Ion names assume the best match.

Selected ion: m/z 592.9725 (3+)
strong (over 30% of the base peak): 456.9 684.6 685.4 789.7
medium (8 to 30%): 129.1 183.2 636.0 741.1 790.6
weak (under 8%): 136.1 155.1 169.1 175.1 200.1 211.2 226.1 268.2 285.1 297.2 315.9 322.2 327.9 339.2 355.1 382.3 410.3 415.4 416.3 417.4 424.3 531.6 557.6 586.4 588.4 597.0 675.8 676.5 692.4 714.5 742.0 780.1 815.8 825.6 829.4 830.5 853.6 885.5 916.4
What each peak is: {"175.1": "y1+ +R", "714.5": "y6+", "829.4": "y7+ +D", "636.0": "y11++", "684.6": "y12++ +P", "456.9": "y12+++", "741.1": "y13++ +L", "789.7": "y14++ +P", "853.6": "y16++ +GA", "129.1": "b2+ +AG", "200.1": "b3+ +A", "297.2": "b4+ +P", "410.3": "b5+ +L", "183.2": "b3-NH3+", "586.4": "b7-H2O+", "382.3": "a5+", "136.1": "Imm-Y"}
Match: AGAPLPPTRSDSYAAFR (0.99)
Mods: none; Formula: C79H121N23O24; Backbone bonds with an ion: 9 of 16; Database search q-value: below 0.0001; Source protein: Protein Shroom3 (Shroom3, Q9QXN0); Position in protein: 380-396; Taxon: Mus musculus; Stretches of unproven order: P7-S10, S12-F16

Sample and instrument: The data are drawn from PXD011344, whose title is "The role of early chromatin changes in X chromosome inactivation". Biological source: Mus musculus. The sample: strain: TX1072 female embryonic stem cell line or derived clone; material: embryonic stem cell nuclear extract; extract: anti-FLAG immunoprecipitation, on-bead digest. The protein sample was treated with trypsin for digestion. Acquisition details: instrument Orbitrap Fusion, fragmentation HCD. The fragment scans are low resolution (about ±0.5 m/z).